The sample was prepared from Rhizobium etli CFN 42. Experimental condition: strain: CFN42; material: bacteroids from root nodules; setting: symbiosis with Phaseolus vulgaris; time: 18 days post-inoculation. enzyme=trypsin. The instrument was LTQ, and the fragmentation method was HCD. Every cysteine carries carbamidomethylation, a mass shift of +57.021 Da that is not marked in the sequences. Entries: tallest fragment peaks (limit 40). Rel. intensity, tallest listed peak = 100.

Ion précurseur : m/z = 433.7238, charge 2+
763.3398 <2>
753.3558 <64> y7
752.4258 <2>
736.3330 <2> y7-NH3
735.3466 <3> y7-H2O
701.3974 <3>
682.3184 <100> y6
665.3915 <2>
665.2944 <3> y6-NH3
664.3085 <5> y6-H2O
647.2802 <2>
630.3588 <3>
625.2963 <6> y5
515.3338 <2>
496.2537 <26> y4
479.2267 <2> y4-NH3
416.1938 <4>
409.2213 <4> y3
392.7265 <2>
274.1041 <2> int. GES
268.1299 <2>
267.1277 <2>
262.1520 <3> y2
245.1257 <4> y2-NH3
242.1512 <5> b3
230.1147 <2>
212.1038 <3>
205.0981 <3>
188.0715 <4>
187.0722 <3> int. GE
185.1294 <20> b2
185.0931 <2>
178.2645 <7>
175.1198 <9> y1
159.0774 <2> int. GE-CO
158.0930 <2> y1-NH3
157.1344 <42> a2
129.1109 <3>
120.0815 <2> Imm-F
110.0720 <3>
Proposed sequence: LAGESFSR
Confidence: 0.99
Elemental formula: C37H59N11O13
Mass error: +4.2 ppm
Explained intensity: 86%
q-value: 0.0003
Species: Rhizobium etli